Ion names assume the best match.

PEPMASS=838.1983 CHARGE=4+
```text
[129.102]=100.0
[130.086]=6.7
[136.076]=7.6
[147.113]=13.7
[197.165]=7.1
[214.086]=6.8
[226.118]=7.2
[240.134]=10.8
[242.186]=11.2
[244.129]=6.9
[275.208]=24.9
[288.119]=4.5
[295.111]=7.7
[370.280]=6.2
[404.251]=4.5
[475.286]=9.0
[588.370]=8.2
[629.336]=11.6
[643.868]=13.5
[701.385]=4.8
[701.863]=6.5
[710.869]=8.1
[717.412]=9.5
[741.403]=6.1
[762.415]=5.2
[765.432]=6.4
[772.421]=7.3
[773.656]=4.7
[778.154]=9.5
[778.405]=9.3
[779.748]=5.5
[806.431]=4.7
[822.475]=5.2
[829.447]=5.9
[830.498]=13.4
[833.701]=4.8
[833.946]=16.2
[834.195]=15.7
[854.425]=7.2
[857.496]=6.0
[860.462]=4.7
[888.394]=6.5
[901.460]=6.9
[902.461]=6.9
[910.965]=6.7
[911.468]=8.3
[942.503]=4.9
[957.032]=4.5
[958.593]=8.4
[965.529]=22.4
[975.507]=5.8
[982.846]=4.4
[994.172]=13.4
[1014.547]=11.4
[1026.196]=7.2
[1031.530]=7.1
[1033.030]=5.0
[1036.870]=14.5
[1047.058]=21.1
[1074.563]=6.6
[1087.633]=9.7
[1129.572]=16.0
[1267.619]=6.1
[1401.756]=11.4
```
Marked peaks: 147.113: y1 | 275.208: y2 | 404.251: y3 | 475.286: y4 | 588.370: y5 | 717.412: y6 | 830.498: y7 | 958.593: y8 | 1087.633: y9 | 643.868: y11(2+) | 1401.756: y12 | 701.385: y12(2+) | 765.432: y13(2+) | 857.496: y15(2+) | 965.529: y17(2+) | 1047.058: y18(2+) | 994.172: y26(3+) | 1036.870: y27(3+) | 1074.563: y28(3+) | 242.186: b2 | 370.280: b3 | 772.421: b7 | 901.460: b8 | 1014.547: b9 | 1129.572: b10 | 629.336: b11(2+) | 710.869: b12(2+) | 854.425: b15(2+) | 910.965: b16(2+) | 982.846: b26(3+) | 129.102: y1-H2O | 130.086: y1-NH3 | 701.863: b12-H2O(2+) | 902.461: b16-NH3(2+) | 833.701: precursor-H2O(4+) | 833.946: precursor-NH3(4+) | 244.129: int DK | 288.119: int GTE | 136.076: Imm-Y | 834.195: precursor-NH3(4+) isotope | 911.468: b16(2+) isotope
Proposed sequence: KLKGTEDELDKYSEALKDAQEKLELAEKK
Certainty: 0.99
Modified residues: none
Precursor error: -0.7 ppm
Explained intensity: 77%
Cleavages seen: 23 of 28
Order not shown by the fragments: G4-D7, S13-E14, A19-Q20

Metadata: The sample is from Homo sapiens. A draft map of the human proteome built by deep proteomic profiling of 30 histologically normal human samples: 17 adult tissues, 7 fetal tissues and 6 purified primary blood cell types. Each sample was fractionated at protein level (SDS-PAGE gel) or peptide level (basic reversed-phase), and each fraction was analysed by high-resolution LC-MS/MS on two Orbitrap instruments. Sample conditions: clinical group: histologically normal; time: fetal; material: heart; extract: basic reversed-phase peptide fractionation; method: basic reversed-phase fractionation, LTQ Orbitrap Elite; fraction: 01. The digestion used trypsin. The fragmentation method was HCD.